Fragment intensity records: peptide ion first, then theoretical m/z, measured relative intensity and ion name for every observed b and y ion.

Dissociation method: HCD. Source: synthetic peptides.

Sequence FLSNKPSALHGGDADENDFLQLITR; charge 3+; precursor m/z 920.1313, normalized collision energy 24
175.119 9 y1
261.160 26 b2
276.167 18 y2
348.192 7 b3
389.251 15 y3
462.235 7 b4
502.335 19 y4
548.301 26 b10(2+)
576.812 13 b11(2+)
590.330 19 b5
605.322 6 b12(2+)
630.393 22 y5
662.836 37 b13(2+)
698.354 21 b14(2+)
743.477 15 y6
755.868 34 b15(2+)
775.378 1 y13(2+)
820.389 26 b16(2+)
832.400 7 y15(2+)
845.452 4 b8
877.411 13 b17(2+)
890.546 24 y7
900.929 28 y16(2+)
934.924 26 b18(2+)
957.471 6 y17(2+)
958.536 26 b9
1005.573 15 y8
1008.458 9 b19(2+)
1036.506 1 y19(2+)
1065.000 12 b20(2+)
1085.032 100 y20(2+)
1095.595 10 b10
1119.616 21 y9
1129.030 7 b21(2+)
1149.080 13 y21(2+)
1185.572 7 b22(2+)
1206.101 7 y22(2+)
1242.114 9 b23(2+)
1248.658 21 y10
1249.617 49 y23(2+)
1292.638 4 b24(2+)
1363.685 12 y11
1434.722 13 y12
1549.749 4 y13
1606.771 4 y14
1663.792 19 y15

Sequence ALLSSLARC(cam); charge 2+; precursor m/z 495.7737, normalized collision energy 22
179.048 10 y1
185.128 57 b2
298.213 28 b3
335.150 8 y2
385.245 11 b4
403.713 44 y7(2+)
406.187 22 y3
406.753 1 b8(2+)
460.255 4 y8(2+)
472.277 4 b5
519.271 14 y4
585.361 5 b6
606.303 36 y5
656.398 2 b7
693.335 100 y6
806.419 79 y7
812.499 11 b8

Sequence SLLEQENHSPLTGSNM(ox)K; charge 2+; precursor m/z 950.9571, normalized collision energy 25
653.292 1 y6
863.429 2 y8
950.461 2 y9
951.453 100 b8
1038.485 2 b9

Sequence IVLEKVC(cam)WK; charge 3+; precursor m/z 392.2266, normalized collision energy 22
213.160 13 b2
360.697 5 y5(2+)
425.218 5 y6(2+)
481.760 100 y7(2+)
493.223 3 y3
531.294 48 y8(2+)
592.291 5 y4
720.386 9 y5
849.429 5 y6

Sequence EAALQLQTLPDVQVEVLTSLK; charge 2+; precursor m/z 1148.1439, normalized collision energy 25
272.124 5 b3
347.229 1 y3
385.208 4 b4
448.277 2 y4
513.267 11 b5
561.361 4 y5
626.351 11 b6
754.409 8 b7
789.472 2 y7
855.457 10 b8
956.044 4 y17(2+)
968.541 15 b9
1012.586 1 y18(2+)
1016.599 4 y9
1327.747 100 y12
1440.831 21 y13
1541.879 26 y14
1669.937 16 y15
1783.021 9 y16

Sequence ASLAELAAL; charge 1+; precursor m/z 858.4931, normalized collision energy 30
203.139 39 y2
272.160 67 b3
343.198 73 b4
472.240 100 b5
585.324 81 b6
656.361 81 b7
727.398 36 b8